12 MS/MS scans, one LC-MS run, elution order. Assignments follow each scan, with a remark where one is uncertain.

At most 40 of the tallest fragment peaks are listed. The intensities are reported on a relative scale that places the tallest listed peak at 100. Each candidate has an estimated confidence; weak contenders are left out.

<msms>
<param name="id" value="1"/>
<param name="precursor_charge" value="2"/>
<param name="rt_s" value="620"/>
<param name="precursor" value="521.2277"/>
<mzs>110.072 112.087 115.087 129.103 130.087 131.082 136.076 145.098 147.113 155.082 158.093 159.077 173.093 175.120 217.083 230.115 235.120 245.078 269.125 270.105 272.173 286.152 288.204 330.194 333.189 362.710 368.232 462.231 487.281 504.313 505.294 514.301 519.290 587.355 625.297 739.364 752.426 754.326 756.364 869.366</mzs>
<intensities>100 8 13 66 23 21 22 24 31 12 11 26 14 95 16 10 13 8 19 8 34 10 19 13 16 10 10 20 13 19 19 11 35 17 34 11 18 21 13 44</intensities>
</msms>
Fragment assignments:
175.12: y1 +R
333.19: y3 +SA
462.23: y4 +E
625.30: y5 +Y
869.37: y7 +DE
173.09: b2 +AT
158.09: y1-NH3
155.08: b2-H2O
145.10: a2
112.09: R-NH3 immonium
136.08: Y immonium
Possible identities:
  ATDEYESAR: near certain, 99%
Explained intensity: 33%
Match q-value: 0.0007

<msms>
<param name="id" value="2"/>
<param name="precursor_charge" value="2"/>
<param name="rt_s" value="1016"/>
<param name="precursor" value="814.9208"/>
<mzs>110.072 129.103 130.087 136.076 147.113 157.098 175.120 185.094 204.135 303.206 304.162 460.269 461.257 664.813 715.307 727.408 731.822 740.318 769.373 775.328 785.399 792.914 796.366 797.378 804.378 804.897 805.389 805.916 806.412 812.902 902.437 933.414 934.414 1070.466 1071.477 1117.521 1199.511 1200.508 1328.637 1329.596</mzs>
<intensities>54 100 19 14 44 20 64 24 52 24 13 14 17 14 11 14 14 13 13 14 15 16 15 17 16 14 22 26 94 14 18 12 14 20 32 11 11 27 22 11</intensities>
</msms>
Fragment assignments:
175.12: y1 +R
805.39: y7
902.44: y8 +P
1117.52: y10 +TN
727.41: b6
805.92: precursor-H2O^2
806.41: precursor-NH3^2
Possible identities:
  RLLETNPTNESQAR: very likely, 90%
Explained intensity: 25%
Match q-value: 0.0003

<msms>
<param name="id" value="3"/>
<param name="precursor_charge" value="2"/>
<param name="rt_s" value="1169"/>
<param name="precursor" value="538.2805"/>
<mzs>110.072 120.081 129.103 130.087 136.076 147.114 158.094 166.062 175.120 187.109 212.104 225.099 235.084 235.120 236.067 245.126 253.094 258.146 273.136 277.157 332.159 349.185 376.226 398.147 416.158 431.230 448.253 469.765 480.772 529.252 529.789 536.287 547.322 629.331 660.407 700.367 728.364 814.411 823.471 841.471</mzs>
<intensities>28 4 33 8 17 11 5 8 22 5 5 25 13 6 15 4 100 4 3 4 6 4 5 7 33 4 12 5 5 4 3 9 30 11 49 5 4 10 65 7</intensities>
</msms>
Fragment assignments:
175.12: y1 +R
349.19: y3 +SS
448.25: y4 +V
547.32: y5 +V
660.41: y6 +I
823.47: y7 +Y
480.77: y8^2 +H
253.09: b2 +DH
416.16: b3 +Y
814.41: b7
158.09: y1-NH3
245.13: y2-NH3
332.16: y3-NH3
431.23: y4-NH3
235.08: b2-H2O
398.15: b3-H2O
225.10: a2
187.11: internal VS
277.16: internal YI
376.23: internal YIV
110.07: H immonium
136.08: Y immonium
Possible identities:
  DHYIVVSSR: near certain, 99%
Explained intensity: 76%
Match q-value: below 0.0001

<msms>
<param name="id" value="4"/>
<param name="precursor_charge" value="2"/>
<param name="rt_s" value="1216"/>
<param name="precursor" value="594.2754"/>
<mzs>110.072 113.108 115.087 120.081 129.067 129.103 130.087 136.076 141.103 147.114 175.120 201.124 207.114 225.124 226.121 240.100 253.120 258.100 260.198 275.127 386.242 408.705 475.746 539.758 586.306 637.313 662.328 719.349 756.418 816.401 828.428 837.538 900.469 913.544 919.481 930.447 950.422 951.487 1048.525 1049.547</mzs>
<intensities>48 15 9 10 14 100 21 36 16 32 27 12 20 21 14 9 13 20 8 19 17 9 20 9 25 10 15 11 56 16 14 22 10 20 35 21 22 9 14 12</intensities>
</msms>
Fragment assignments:
175.12: y1 +R
662.33: y6
719.35: y7 +G
816.40: y8 +P
408.71: y8^2
930.45: y10 +GG
240.10: b2-H2O
120.08: F immonium
Possible identities:
  EQGGPGPFEGGR: very likely, 90%
Explained intensity: 14%
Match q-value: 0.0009

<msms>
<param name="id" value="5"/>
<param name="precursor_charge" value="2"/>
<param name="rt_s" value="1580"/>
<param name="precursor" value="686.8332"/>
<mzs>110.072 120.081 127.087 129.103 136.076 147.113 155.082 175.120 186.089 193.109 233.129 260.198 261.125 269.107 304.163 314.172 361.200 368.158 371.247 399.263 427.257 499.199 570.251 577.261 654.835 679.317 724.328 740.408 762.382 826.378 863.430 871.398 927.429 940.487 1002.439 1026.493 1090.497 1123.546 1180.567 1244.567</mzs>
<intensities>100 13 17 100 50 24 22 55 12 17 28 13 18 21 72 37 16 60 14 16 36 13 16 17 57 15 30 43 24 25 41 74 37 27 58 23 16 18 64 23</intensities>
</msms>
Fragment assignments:
175.12: y1 +R
679.32: y5
826.38: y6 +F
927.43: y7 +T
1090.50: y8 +Y
1244.57: y10 +GP
762.38: y6-CH4SO
863.43: y7-CH4SO
1026.49: y8-CH4SO
1123.55: y9-CH4SO
1180.57: y10-CH4SO
654.84: precursor-CH4SO^2
120.08: F immonium
136.08: Y immonium
Possible identities:
  KGPYTFEDM[+15.9949]IR: near certain, 99%
Explained intensity: 34%
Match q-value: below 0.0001
Likely co-fragmented peptide: TEHMFFASDER, 2+, precursor 685.30. Ions: y2 304.16, b3 368.16, b4 499.20, y5 577.26, y6 724.33, y7 871.40, y8 1002.44

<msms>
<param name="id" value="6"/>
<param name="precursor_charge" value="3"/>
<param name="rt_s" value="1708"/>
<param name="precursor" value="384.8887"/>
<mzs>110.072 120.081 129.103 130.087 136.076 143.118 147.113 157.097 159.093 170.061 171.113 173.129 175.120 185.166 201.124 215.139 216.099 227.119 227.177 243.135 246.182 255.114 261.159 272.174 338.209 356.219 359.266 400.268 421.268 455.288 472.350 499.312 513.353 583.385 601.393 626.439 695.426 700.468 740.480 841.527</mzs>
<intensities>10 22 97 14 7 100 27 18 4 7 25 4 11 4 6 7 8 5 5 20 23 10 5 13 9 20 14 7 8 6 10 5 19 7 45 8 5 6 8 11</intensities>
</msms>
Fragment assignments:
147.11: y1 +K
695.43: y6
129.10: y1-H2O
130.09: y1-NH3
110.07: H immonium
120.08: F immonium
Possible identities:
  NPFVANHLLK: toss-up, 60%

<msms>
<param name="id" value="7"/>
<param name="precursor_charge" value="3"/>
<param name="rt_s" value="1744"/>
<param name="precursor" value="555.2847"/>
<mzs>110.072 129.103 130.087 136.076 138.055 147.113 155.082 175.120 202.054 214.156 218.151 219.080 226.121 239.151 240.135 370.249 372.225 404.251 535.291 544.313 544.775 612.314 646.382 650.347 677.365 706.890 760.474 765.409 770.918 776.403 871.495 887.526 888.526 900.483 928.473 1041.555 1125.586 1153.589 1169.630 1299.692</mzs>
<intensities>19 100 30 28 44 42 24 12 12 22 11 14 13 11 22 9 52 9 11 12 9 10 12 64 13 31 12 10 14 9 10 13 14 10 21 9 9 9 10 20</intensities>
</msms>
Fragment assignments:
175.12: y1 +R
1041.56: y10-H2O
136.08: Y immonium
Possible identities:
  LAQEYAAAASEDLRR: toss-up, 60%

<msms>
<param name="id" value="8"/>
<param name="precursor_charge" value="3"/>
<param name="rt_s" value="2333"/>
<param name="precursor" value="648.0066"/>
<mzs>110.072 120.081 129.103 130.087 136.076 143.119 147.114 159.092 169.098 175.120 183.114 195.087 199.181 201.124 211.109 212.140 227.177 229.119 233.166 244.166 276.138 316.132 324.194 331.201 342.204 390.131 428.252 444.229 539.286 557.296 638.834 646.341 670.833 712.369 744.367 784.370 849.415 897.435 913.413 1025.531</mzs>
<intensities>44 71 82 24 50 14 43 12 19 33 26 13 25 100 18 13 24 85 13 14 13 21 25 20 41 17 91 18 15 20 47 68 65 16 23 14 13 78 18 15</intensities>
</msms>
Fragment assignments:
147.11: y1 +K
331.20: y3 +PS
428.25: y4 +P
557.30: y5 +E
897.44: y8 +PQD
1025.53: y9 +K
670.83: y12^2 +PAM[+15.9949]
744.37: y13^2 +F
229.12: b2 +EV
342.20: b3 +L
129.10: y1-H2O
130.09: y1-NH3
539.29: y5-H2O
638.83: y12-CH4SO^2
712.37: y13-CH4SO^2
211.11: b2-H2O
324.19: b3-H2O
201.12: a2
169.10: internal PA
199.18: internal LL-CO
227.18: internal LL
276.14: internal M[+15.9949]K
316.13: internal PAM[+15.9949]
444.23: internal PAM[+15.9949]K
120.08: F immonium
Possible identities:
  EVLLFPAM[+15.9949]KPQDEPPSK: near certain, 99%
Explained intensity: 74%
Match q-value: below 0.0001

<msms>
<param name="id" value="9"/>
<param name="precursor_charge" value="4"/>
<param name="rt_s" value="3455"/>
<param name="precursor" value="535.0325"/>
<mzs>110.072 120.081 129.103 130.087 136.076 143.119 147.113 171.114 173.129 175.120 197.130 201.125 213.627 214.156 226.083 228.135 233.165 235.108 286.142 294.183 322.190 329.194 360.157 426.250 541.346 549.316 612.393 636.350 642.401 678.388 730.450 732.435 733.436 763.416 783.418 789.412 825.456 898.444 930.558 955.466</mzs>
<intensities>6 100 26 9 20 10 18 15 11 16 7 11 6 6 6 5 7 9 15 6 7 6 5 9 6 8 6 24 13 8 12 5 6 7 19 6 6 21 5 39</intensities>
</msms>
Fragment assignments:
147.11: y1 +K
730.45: y6
930.56: y8 +SI
129.10: y1-H2O
130.09: y1-NH3
226.08: b2-H2O
120.08: F immonium
Possible identities:
  ENFDFRPGMISINLDLKK: toss-up, 60%

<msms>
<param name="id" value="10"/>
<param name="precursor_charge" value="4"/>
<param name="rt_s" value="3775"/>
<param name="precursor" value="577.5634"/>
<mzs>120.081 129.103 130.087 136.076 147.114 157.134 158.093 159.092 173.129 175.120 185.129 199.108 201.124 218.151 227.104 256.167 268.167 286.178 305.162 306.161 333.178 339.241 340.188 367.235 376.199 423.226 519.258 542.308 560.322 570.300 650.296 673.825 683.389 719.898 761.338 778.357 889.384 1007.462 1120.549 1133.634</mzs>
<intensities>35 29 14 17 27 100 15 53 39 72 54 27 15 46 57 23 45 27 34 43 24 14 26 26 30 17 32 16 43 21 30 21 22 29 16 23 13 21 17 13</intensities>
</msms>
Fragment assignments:
175.12: y1 +R
306.16: y2 +M
719.90: y12^2
570.30: b5
683.39: b6 +I
158.09: y1-NH3
542.31: a5
159.09: W immonium
Possible identities:
  REGNLIWPLLLDNVRPDMR: very likely, 90%
Explained intensity: 22%
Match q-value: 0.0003

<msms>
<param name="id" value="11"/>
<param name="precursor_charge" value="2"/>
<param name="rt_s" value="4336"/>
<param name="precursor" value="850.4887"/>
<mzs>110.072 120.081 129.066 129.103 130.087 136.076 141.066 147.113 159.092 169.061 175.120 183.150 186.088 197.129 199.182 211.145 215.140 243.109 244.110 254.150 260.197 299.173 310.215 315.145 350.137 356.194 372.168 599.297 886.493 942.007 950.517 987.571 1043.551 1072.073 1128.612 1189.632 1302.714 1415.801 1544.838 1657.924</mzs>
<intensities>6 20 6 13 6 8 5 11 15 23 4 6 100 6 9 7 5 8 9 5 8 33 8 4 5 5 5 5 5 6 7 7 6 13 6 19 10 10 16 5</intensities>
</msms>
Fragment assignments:
147.11: y1 +K
211.15: b2 +LP
310.22: b3 +V
129.10: y1-H2O
130.09: y1-NH3
183.15: a2
120.08: F immonium
Possible identities:
  LPVLIDNGDVLVFASK: toss-up, 60%

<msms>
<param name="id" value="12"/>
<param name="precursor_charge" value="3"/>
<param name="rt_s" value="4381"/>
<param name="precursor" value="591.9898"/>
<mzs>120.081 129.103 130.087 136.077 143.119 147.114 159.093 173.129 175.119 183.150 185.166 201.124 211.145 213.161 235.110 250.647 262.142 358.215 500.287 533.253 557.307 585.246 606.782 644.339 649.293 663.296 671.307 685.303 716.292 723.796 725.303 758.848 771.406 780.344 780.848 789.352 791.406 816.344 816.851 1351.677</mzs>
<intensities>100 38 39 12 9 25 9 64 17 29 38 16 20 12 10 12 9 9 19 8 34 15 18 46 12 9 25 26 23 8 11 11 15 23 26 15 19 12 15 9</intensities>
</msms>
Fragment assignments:
175.12: y1 +R
500.29: y4 +PVE
250.65: y4^2
557.31: y5 +G
644.34: y6 +S
791.41: y7 +F
1351.68: y13
213.16: b2 +VI
185.17: a2
358.22: internal PIF
120.08: F immonium
Possible identities:
  VIPIFAGGLDFSGPVER: very likely, 90%
Explained intensity: 36%
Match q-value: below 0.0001

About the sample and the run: The proteins had been digested by trypsin. Precursor fragmentation: HCD.